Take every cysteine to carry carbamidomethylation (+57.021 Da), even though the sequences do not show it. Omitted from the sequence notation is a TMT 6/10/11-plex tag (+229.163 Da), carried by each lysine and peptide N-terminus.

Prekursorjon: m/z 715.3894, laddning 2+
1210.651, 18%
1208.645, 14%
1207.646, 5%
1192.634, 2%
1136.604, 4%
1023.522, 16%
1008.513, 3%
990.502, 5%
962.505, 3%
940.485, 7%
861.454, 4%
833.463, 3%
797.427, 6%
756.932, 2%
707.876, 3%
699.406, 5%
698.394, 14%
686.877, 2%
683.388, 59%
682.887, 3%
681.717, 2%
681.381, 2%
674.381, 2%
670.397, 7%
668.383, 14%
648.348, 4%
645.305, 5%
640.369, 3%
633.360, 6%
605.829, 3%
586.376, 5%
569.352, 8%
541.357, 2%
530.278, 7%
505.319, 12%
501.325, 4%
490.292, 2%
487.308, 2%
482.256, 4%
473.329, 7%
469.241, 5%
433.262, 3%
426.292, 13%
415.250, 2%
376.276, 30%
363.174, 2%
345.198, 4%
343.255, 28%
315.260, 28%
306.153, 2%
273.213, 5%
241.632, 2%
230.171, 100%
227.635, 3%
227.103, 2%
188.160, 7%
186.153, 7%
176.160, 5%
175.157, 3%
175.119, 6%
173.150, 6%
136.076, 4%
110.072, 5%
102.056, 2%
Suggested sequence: LM[+15.9949]E[+14.0157]EYEK, 0.90
Mods: oxidation on M2 and methylation on E3
Formula: C58[13C]8H106N10[15N]2O20S
Mass error: +4.6 ppm
Matched intensity: 64%
Cleavages seen: 6 of 6
Taxon: Mus musculus
Fragment ions:
| m/z | ion |
|---|---|
| 102.056 | E immonium |
| 136.076 | Y immonium |
| 230.171 | whole tag |
| 315.260 | a1 |
| 343.255 | b1 |
| 376.276 | y1 |
| 426.292 | b2-CH4SO |
| 487.308 | y2-H2O |
| 490.292 | b2 |
| 505.319 | y2 |
| 569.352 | b3-CH4SO |
| 668.383 | y3 |
| 683.388 | precursor-CH4SO++ |
| 698.394 | b4-CH4SO |
| 797.427 | y4 |
| 861.454 | b5-CH4SO |
| 940.485 | y5 |
| 990.502 | b6-CH4SO |
| 1023.522 | y6-CH4SO |

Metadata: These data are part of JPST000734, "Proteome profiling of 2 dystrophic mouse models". Sampled organism(s): Mus musculus. The protease used was trypsin. These are HCD spectra acquired on Q Exactive.